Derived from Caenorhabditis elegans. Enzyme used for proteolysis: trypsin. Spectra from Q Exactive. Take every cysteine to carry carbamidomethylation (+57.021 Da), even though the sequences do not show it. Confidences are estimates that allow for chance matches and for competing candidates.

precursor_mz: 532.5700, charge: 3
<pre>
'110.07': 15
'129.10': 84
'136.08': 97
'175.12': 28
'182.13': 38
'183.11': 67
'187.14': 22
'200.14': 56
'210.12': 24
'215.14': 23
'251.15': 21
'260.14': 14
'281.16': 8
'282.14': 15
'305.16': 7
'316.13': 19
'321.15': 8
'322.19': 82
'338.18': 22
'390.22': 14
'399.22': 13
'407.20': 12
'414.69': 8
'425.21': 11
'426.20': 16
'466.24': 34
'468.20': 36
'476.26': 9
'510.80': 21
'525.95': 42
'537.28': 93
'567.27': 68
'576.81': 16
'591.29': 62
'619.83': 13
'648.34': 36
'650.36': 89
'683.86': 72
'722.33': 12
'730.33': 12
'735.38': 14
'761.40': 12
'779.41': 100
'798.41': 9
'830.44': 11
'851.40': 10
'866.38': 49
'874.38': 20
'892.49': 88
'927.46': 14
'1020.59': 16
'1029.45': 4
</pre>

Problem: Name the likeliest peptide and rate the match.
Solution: HIGCVYSGMGPDFR (0.90)

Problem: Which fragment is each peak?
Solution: y1 at 175.12 | y2 at 322.19 | y5 at 591.29 | y6 at 722.33 | y8 at 866.38 | y9 at 1029.45 | b2 at 251.15 | b4 at 468.20 | b5 at 567.27 | b6 at 730.33 | y2-NH3 at 305.16 | imm(H) at 110.07 | imm(Y) at 136.08
Further peaks fit a co-eluting peptide: QVAGSMKLELAQYR (3+, m/z 531.95): y2 at 338.18 | y3 at 466.24 | y4 at 537.28 | y5 at 650.36 | y6 at 779.41 | y7 at 892.49 | y8 at 1020.59